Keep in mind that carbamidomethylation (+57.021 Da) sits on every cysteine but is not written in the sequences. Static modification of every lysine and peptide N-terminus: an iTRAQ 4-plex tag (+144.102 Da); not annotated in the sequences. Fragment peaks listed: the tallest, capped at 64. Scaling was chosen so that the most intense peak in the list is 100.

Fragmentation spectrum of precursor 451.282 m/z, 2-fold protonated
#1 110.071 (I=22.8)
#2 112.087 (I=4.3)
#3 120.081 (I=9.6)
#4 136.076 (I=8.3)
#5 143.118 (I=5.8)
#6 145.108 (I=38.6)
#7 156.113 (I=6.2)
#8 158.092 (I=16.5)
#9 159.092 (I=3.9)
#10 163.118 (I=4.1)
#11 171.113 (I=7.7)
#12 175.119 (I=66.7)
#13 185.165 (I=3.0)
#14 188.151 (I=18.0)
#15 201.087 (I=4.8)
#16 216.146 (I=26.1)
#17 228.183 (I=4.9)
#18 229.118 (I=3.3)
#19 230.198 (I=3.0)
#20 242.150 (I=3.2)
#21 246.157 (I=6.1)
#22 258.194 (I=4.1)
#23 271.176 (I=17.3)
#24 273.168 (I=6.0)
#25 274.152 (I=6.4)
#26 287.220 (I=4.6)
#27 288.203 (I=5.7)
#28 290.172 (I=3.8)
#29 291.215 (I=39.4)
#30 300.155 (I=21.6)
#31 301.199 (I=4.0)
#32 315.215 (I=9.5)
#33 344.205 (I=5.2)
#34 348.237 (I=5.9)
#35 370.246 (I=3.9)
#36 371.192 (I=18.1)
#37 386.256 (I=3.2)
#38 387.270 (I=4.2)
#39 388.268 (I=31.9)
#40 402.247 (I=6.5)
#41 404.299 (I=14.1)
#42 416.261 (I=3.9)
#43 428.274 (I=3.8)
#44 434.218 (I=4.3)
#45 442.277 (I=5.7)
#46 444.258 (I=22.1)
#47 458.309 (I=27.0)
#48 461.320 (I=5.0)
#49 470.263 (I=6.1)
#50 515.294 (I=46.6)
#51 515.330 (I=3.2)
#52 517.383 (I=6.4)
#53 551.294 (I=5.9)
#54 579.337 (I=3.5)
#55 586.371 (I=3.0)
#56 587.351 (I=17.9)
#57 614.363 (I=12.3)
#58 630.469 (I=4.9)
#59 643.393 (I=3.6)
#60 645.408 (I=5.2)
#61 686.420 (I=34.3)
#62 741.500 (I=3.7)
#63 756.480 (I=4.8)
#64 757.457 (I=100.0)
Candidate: AVELGIR, probability 0.85 or another sequence or form, probability 0.15
Elemental formula: C37[13C]3H72N11[15N]O11; Bonds covered: 5 of 6; Order taken from the database: L4-G5
Fragment ions: [(112.087, "immonium R-NH3"), (145.108, "whole tag"), (158.092, "y(1)-NH3"), (175.119, "y(1)"), (188.151, "a(1)"), (216.146, "b(1)"), (271.176, "y(2)-NH3"), (287.220, "a(2)"), (288.203, "y(2)"), (300.155, "int(ELG)"), (315.215, "b(2)"), (416.261, "a(3)"), (442.277, "precursor-H2O²⁺"), (444.258, "b(3)"), (458.309, "y(4)"), (586.371, "a(5)"), (587.351, "y(5)"), (614.363, "b(5)"), (686.420, "y(6)")]

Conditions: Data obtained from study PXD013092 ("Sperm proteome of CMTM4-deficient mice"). Sample species: Mus musculus. Sample details: material: sperm; itraq mix: Cmtm4 knockout and wild type. Cleavage enzyme: trypsin. Mass spectrometer: Q Exactive.